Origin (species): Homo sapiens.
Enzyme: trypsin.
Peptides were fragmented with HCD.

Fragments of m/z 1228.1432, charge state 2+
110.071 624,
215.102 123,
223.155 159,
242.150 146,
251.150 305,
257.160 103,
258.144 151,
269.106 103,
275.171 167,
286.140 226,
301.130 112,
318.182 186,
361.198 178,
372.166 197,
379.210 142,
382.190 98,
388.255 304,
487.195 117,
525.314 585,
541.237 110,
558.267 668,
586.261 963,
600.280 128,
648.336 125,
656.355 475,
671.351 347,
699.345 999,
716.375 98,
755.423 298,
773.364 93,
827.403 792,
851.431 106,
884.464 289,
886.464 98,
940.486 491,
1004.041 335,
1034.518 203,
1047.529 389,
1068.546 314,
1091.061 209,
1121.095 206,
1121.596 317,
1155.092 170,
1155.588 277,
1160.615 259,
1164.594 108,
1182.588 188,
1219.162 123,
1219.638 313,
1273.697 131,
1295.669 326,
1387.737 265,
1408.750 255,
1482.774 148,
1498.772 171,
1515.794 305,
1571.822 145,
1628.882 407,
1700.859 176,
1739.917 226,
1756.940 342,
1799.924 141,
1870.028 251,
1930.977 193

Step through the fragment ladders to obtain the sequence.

The 2+ precursor ion, m/z 1228.1432, has neutral mass 2454.272 Da.

With water plus a proton (19.018) as the starting point, the y ladder from the C-terminus reads:
y2 275.171: +256.153 = a gap that could be K + Q
y3 388.255: +113.084 = L/I
y4 525.314: +137.059 = H
y5 656.355: +131.041 = M
y6 755.423: +99.068 = V
y7 884.464: +129.041 = E
y8 1047.529: +163.065 = Y
y9 1160.615: +113.086 = L/I
y10 1273.697: +113.082 = L/I
y11 1387.737: +114.040 = N
y12 1515.794: +128.057 = Q
y13 1628.882: +113.088 = L/I
y14 1756.940: +128.058 = Q
y15 1870.028: +113.088 = L/I
From the last y ion up to MH+: 585.25 = residues not identified by this step

We read the b series from the N-terminus, starting from a proton (1.007):
b2 215.102: +214.095 = a gap that could be D + V
b3 286.140: +71.038 = A
b5 586.261: +300.121 = a gap that could be H + Y, or N + W
b6 699.345: +113.084 = L/I
b7 827.403: +128.058 = Q
b8 940.486: +113.083 = L/I
b9 1068.546: +128.060 = Q
b10 1182.588: +114.042 = N
b11 1295.669: +113.081 = L/I
b12 1408.750: +113.081 = L/I
b13 1571.822: +163.072 = Y
b14 1700.859: +129.037 = E
b15 1799.924: +99.065 = V
b16 1930.977: +131.053 = M

What the steps support is (214.095 Da)A(300.121 Da)LQLQNLLYEVMHL(256.153 Da); they leave the rest open. L is written for L/I.

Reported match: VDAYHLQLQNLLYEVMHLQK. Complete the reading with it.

- VD: calculated 214.095, observed 214.095
- YH: calculated 300.122, observed 300.121
- QK: calculated 256.154, observed 256.153
The whole peptide comes to 2454.273 Da, against 2454.272 measured.

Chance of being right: 0.99
Peaks accounted for:
mz,ion
699.35,b6
586.26,b5
827.40,b7
558.27,a5
110.07,H immonium
525.31,y4
940.49,b8
656.36,y5
1628.88,y13
1047.53,y8
671.35,a6
1756.94,y14
1004.04,y16++
1295.67,b11
1121.60,y18++ isotope
1068.55,b9
1219.64,precursor-NH3++
251.15,internal-HL
1515.79,y12
388.26,y3
755.42,y6
884.46,y7
1155.59,b19++ isotope
1387.74,y11
1160.62,y9
1408.75,b12
1870.03,y15
286.14,b3
1739.92,y14-NH3
1091.06,b18++
1121.10,y18++
1034.52,b17++
372.17,internal-AYH
1930.98,b16
1182.59,b10
1700.86,b14
1498.77,y12-NH3
1155.09,b19++
275.17,y2
223.16,internal-HL-CO
258.14,a3
242.15,internal-LQ
1571.82,b13
379.21,internal-HLQ
1799.92,b15
1273.70,y10
648.34,b11++
215.10,b2
487.20,internal-DAYH
301.13,internal-YH
257.16,y2-H2O
269.11,internal-MH
382.19,internal-MHL